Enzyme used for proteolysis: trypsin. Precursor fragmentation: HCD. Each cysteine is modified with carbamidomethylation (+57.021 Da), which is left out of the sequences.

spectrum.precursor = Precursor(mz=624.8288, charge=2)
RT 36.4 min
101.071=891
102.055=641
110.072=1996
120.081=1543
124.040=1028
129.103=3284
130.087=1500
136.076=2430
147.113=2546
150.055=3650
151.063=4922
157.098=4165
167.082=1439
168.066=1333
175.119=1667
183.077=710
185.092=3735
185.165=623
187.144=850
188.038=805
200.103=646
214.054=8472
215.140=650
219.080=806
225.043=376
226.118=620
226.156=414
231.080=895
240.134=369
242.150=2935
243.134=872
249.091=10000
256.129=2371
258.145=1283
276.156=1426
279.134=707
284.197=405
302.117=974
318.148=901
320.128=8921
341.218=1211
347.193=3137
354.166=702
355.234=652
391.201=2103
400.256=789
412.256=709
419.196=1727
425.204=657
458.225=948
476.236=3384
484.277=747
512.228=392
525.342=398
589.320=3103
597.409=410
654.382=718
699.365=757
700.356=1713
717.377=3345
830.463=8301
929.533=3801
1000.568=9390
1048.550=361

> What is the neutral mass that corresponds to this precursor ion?
1247.643 Da, which is the difference m/z − 1.00728 multiplied by 2.

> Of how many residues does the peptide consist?
11 residues.

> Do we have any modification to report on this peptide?
Yes (oxidation on M2).

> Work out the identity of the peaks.
249.091 (b2), 1000.568 (y9), 320.128 (b3), 830.463 (y7), 929.533 (y8), 185.092 (b2-CH4SO), 476.236 (y4), 717.377 (y6), 129.103 (y1-H2O), 347.193 (y3), 589.320 (y5), 242.150 (internal LQ), 147.113 (y1), 256.129 (b3-CH4SO), 391.201 (a4), 419.196 (b4), 700.356 (y6-NH3), 130.087 (y1-NH3), 276.156 (y2), 258.145 (y2-H2O), 341.218 (internal VLQ), 302.117 (b3-H2O), 458.225 (y4-H2O), 318.148 (internal M(ox)AV), 231.080 (b2-H2O), 101.071 (immonium Q), 243.134 (internal IE), 219.080 (internal M(ox)A), 699.365 (y6-H2O), 484.277 (internal LQIE), 412.256 (internal AVLQ), 355.234 (internal LQI), 215.140 (internal IE-CO), 102.055 (immonium E), 284.197 (internal AVL)

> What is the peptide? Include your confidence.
{"TM(ox)AVLQIEAEK": 0.99}

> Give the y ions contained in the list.
y1, y2, y3, y4, y5, y6, y7, y8 and y9.

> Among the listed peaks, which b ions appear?
b2, b3 and b4.